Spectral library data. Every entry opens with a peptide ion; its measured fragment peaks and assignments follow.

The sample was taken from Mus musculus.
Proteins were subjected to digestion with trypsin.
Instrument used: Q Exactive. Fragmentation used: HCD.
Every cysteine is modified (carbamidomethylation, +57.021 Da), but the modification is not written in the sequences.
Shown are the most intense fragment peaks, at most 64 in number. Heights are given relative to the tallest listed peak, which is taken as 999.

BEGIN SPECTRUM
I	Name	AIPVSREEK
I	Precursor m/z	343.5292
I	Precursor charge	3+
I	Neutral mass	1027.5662
72.038, 11
72.081, 81 <V immonium>
84.081, 145 <K-NH3 immonium>
86.091, 16
86.097, 770 <L/I immonium>
86.118, 12
89.071, 11
91.779, 10
91.784, 11
101.108, 16 <K immonium>
102.055, 15 <E immonium>
105.034, 38
114.092, 13
129.102, 81 <y1-H2O>
130.087, 65 <y1-NH3>
136.075, 17
147.102, 12
147.113, 95 <y1>
157.133, 999 <a2>
157.185, 12
163.075, 106
169.133, 406 <internal-PV-CO>
175.118, 20
185.128, 187 <b2>
193.097, 26
197.128, 93 <internal-PV>
200.139, 42
201.123, 35
227.114, 16
229.118, 10
233.642, 42
240.133, 10
248.160, 12
258.145, 54 <y2-H2O>
276.154, 45 <y2>
282.155, 243 <y7+++>
324.670, 43 <y5++>
335.189, 13
349.676, 23
358.681, 52
374.203, 77 <y6++>
387.181, 14
413.724, 52 <y7-H2O++>
422.729, 583 <y7++>
440.263, 21 <internal-PVSR>
458.297, 18
466.280, 24
502.228, 20 <internal-SREE>
520.235, 72
541.309, 26
569.305, 56 <internal-PVSRE>
589.325, 11
601.293, 18
619.305, 41
630.320, 39 <y5-H2O>
631.310, 37 <y5-NH3>
632.303, 11
648.331, 250 <y5>
670.347, 22
698.344, 42 <internal-PVSREE>
716.362, 37
729.389, 28 <y6-H2O>
730.375, 27 <y6-NH3>
747.398, 149 <y6>
END SPECTRUM
Chance of being right: 99%

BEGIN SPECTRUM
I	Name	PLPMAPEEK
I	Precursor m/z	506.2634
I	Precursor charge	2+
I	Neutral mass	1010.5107
70.066, 999 <P immonium>
70.458, 46
72.081, 302
74.061, 136
84.045, 104 <E-H2O immonium>
84.081, 199 <K-NH3 immonium>
86.097, 603 <L/I immonium>
91.780, 97
91.785, 87
102.055, 69 <E immonium>
104.053, 80 <M immonium>
110.072, 68
112.552, 52
120.081, 275
127.086, 74
127.514, 41
129.102, 250 <y1-H2O>
130.086, 91 <y1-NH3>
131.081, 71
136.076, 170
141.103, 50 <internal-AP-CO>
143.117, 52
147.113, 229 <y1>
149.085, 43
155.082, 50
159.077, 85
159.091, 93
169.097, 77 <internal-AP>
175.119, 126
177.102, 183
183.149, 797 <a2>
185.165, 131
187.107, 101
201.105, 80 <internal-PM-CO>
204.134, 105
211.144, 233 <b2>
227.103, 50 <internal-PE>
229.100, 74 <internal-PM>
244.166, 242
258.146, 62 <y2-H2O>
276.155, 80 <y2>
324.170, 122
333.697, 45
401.193, 297 <y7++>
415.141, 55
428.740, 133
456.760, 55
457.733, 52 <y8++>
502.251, 197 <y4>
573.287, 153 <y5>
658.317, 67
704.332, 90 <y6>
801.383, 310 <y7>
824.650, 58
987.773, 65
END SPECTRUM
Chance of being right: 99%